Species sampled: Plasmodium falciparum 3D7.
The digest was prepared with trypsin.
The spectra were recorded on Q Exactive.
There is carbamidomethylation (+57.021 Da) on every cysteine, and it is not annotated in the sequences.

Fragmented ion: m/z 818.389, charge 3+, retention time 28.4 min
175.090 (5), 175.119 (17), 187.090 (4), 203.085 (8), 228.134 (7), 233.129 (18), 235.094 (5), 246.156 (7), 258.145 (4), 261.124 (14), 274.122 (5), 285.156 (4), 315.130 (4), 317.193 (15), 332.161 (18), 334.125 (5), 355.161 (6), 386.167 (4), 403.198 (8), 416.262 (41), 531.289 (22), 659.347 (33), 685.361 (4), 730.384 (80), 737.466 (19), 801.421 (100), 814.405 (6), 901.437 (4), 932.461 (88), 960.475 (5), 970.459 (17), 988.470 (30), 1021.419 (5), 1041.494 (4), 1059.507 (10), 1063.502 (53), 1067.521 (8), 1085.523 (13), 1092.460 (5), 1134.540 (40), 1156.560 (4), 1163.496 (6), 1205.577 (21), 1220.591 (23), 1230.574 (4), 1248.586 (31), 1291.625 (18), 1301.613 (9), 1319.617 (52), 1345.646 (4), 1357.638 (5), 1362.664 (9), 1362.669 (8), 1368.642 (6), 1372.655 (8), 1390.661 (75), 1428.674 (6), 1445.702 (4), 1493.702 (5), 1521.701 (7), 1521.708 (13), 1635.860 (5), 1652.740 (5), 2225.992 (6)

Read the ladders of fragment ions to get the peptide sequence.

Neutral precursor mass: 2452.145 Da, from m/z 818.389 at charge 3+.

y series, read from the C-terminus, beginning at water plus a proton (19.018):
y1 175.119: +156.101 = R
y2 246.156: +71.037 = A
y3 317.193: +71.037 = A
y4 416.262: +99.069 = V
y5 531.289: +115.027 = D
y6 659.347: +128.058 = Q
y7 730.384: +71.037 = A
y8 801.421: +71.037 = A
y9 932.461: +131.040 = M
y10 1063.502: +131.041 = M
y11 1134.540: +71.038 = A
y12 1205.577: +71.037 = A
y13 1368.642: +163.065 = Y
y(n) 2225.992: +857.350 = a stretch that the mass alone does not identify
Taking the last y ion from MH+ leaves 227.16 = possibly K + V

b ions read from the N-terminal end; the starting point is a proton (1.007):
b(n) 685.361: +684.354 = a stretch that the mass alone does not identify
b(n) 814.405: +129.044 = E
b(n) 901.437: +87.032 = S
b(n) 988.470: +87.033 = S
b(n) 1085.523: +97.053 = P
b(n) 1248.586: +163.063 = Y
b(n) 1319.617: +71.031 = A
b(n) 1390.661: +71.044 = A
b(n) 1521.701: +131.040 = M
b(n) 1652.740: +131.039 = M

Across the two ladders, b 685.361 to the complement of y 2225.992: 457.19 = a stretch that the mass alone does not identify

Together the steps give [gap 227.16][gap 457.19]ESSPYAAMMAAQDVAAR, with each open stretch written as its mass.

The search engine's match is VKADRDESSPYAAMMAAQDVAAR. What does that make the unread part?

- VK: calculated 227.163, observed 227.16
- ADRD: calculated 457.192, observed 457.19
The peptide's calculated mass is 2452.147 Da.

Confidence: very high
Ion assignments:
| m/z | ion |
|---|---|
| 175.090 | internal AM-CO |
| 175.119 | y1 |
| 203.085 | internal AM |
| 233.129 | internal PY-CO |
| 246.156 | y2 |
| 261.124 | internal PY |
| 274.122 | internal AAM |
| 315.130 | internal AQD |
| 317.193 | y3 |
| 332.161 | internal PYA |
| 334.125 | internal AMM |
| 386.167 | internal AAQD |
| 403.198 | internal PYAA |
| 416.262 | y4 |
| 531.289 | y5 |
| 659.347 | y6 |
| 685.361 | b6 |
| 730.384 | y7 |
| 801.421 | y8 |
| 814.405 | b7 |
| 901.437 | b8 |
| 932.461 | y9 |
| 960.475 | a9 |
| 970.459 | b9-H2O |
| 988.470 | b9 |
| 1063.502 | y10 |
| 1067.521 | b10-H2O |
| 1085.523 | b10 |
| 1134.540 | y11 |
| 1205.577 | y12 |
| 1220.591 | a11 |
| 1230.574 | b11-H2O |
| 1248.586 | b11 |
| 1291.625 | a12 |
| 1301.613 | b12-H2O |
| 1319.617 | b12 |
| 1362.664 | a13 |
| 1368.642 | y13 |
| 1372.655 | b13-H2O |
| 1390.661 | b13 |
| 1493.702 | a14 |
| 1521.701 | b14 |
| 1652.740 | b15 |
| 2225.992 | y21 |